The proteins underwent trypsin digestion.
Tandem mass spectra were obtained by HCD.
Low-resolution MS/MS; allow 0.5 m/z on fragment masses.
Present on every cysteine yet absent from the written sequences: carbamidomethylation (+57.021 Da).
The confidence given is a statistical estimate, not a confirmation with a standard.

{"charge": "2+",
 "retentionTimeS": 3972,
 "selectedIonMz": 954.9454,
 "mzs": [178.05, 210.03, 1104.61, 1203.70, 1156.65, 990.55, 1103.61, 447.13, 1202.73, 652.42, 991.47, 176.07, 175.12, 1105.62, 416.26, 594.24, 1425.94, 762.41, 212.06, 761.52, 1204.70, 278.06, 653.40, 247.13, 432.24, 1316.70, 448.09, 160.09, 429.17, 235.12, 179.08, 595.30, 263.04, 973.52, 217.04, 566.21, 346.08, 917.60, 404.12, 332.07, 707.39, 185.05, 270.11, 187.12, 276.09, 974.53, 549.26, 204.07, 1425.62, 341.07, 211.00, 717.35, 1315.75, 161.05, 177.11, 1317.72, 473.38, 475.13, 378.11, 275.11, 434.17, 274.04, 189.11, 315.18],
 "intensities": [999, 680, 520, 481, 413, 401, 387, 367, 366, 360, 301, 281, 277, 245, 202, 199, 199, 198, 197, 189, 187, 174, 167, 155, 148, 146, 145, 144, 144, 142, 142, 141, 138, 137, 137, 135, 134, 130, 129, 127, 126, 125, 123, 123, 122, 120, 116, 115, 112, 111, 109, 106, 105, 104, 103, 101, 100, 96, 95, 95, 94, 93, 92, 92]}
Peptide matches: {"TDDDFIVLNDETVQER": "99%"}
PTMs: none | Mass error: +0.7 ppm | Share of listed intensity explained: 30% | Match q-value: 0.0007 | Neutral mass: 1907.876 Da | Termini: one end was not made by the enzyme
Peak labels: 990.55 is y8 | 1103.61 is y9 | 447.13 is b4 | 1202.73 is y10 | 991.47 is y8 isotope | 175.12 is y1 | 594.24 is b5 | 761.52 is y6 | 432.24 is y3 | 448.09 is b4 isotope | 429.17 is b4-H2O | 973.52 is y8-NH3 | 217.04 is b2 | 566.21 is a5 | 332.07 is b3 | 707.39 is b6 | 1315.75 is y11 | 189.11 is a2